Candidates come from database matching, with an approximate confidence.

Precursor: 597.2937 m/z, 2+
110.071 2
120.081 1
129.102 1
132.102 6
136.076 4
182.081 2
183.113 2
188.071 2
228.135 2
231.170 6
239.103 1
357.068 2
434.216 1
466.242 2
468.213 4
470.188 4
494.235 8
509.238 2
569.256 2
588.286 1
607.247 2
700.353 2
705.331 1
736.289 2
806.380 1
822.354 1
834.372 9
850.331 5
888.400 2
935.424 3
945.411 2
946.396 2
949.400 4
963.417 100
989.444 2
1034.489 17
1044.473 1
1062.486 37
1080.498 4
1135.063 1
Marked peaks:
110.071	H immonium
132.102	y1
228.135	b2
231.170	y2
466.242	a4
470.188	int. PGGEE
494.235	b4
569.256	int. PGGEEV
588.286	parent-H2O(2+)
700.353	y7
705.331	b7
806.380	a8
834.372	b8
935.424	a9
945.411	b9-H2O
946.396	b9-NH3
963.417	b9
1034.489	a10
1044.473	b10-H2O
1062.486	b10
1080.498	y10
Proposed sequence: LNEHPGGEEVL (confident)
PTMs: none
Error: +0.4 ppm
Bond coverage: 7 of 10
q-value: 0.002
Neutral mass: 1192.573 Da

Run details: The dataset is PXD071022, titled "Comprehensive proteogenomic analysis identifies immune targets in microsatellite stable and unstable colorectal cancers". The material is from Homo sapiens. Digestion: none; peptides measured without protease treatment. The mass spectrometer used for acquisition was Orbitrap Ascend.